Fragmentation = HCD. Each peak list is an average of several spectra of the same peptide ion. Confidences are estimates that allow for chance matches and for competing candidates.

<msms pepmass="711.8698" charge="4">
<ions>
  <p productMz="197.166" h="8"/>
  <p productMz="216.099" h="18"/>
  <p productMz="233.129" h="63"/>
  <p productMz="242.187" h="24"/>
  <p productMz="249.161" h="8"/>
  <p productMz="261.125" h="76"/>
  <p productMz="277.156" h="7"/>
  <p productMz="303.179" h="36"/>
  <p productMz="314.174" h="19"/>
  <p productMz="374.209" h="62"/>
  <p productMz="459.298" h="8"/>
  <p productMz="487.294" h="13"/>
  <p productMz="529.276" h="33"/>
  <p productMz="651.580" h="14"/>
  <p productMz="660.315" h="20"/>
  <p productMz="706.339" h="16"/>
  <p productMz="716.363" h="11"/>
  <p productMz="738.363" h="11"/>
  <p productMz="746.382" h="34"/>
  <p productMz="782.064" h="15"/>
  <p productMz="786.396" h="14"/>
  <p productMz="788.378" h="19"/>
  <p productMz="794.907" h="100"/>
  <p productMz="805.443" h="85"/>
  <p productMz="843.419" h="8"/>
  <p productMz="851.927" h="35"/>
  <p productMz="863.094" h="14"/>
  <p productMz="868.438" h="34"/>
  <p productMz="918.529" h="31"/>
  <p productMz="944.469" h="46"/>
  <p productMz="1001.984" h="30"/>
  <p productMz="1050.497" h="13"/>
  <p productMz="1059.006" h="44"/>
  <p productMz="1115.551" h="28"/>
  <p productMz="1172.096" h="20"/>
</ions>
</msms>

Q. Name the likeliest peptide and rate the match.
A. IKPYLLNN(+0.98)GQNPPAREHLQMPEQR
Posterior probability: 98%
Runners-up: nothing close

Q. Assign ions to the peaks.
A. y(13)(2+) 794.907; internal PY 261.125; internal PY-CO 233.129; internal PYL 374.209; y(16)(2+) 944.469; y(18)(2+) 1059.006; y(2) 303.179; y(14)(2+) 851.927; y(22)(3+) 868.438; y(12)(2+) 746.382; y(4) 529.276; y(17)(2+) 1001.984; y(19)(2+) 1115.551; b(2) 242.187; y(20)(2+) 1172.096; y(5) 660.315; y(6) 788.378; y(18)(3+) 706.339; y(13)-NH3(2+) 786.396; y(22)(4+) 651.580; internal PYLL 487.294; y(18)-NH3(2+) 1050.497; internal PYLLNN(+0.98) 716.363; y(14)-NH3(2+) 843.419; internal YL-CO 249.161; internal YL 277.156